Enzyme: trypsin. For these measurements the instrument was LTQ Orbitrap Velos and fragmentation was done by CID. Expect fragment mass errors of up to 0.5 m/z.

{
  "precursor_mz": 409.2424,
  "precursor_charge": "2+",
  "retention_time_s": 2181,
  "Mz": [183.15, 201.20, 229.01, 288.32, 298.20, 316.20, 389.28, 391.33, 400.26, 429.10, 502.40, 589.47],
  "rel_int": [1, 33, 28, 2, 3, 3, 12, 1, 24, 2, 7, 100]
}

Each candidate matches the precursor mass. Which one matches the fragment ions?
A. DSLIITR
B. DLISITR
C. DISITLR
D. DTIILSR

Which one? C, DISITLR. Matches (b and y ions) = 4 for A, 4 for B, 7 for C and 0 for D.

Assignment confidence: 99%
Interpreted peaks: 389.28 = y3, 502.40 = y4, 589.47 = y5, 229.01 = b2, 316.20 = b3, 298.20 = b3-H2O, 201.20 = a2, 400.26 = p-H2O++